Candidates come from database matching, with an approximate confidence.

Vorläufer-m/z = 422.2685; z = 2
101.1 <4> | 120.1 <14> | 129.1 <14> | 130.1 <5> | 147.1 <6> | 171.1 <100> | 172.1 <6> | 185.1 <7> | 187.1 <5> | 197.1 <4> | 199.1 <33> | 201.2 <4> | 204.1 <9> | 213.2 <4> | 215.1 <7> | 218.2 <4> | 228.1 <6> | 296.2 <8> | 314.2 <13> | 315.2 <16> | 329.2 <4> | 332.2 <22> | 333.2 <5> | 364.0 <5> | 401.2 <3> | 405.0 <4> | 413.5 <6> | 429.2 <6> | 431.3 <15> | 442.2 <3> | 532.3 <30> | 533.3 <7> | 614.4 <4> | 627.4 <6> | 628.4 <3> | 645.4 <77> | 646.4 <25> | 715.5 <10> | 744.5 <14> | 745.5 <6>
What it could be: {"VVLTVQGK": "99%"}
Mods: none
Mass error: -0.1 ppm
Source protein: GerMN domain-containing protein (Ccel_2216, B8I4Q4)
Organism: Ruminiclostridium cellulolyticum
Neutral mass: 842.522 Da
Order not fixed by the main ion series: none
Ion assignments: 129.1 y1-H2O, 147.1 y1, 171.1 a2, 187.1 y2-NH3, 199.1 b2, 204.1 y2, 314.2 y3-H2O, 315.2 y3-NH3, 332.2 y3, 431.3 y4, 532.3 y5, 533.3 y5 M+1, 627.4 y6-H2O, 645.4 y6, 646.4 y6 M+1, 744.5 y7, 745.5 y7 M+1

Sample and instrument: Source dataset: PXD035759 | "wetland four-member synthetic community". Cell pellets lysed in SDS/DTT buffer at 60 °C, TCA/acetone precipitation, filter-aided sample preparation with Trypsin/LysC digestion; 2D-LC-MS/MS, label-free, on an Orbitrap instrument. Experimental condition: organism: Ruminiclostridium cellulolyticum + Desulfovibrio vulgaris + Methanospirillum hungatei + Methanosaeta concilii; strain: H10 + Hildenborough + JF-1 + GP6; material: cells (quad-culture cell pellet); medium: modified VM medium with 10 g/L cellulose. Proteolysis was carried out with trypsin. These are HCD spectra acquired on LTQ Orbitrap Elite. Fragments were measured at unit resolution, so match them within 0.5 m/z.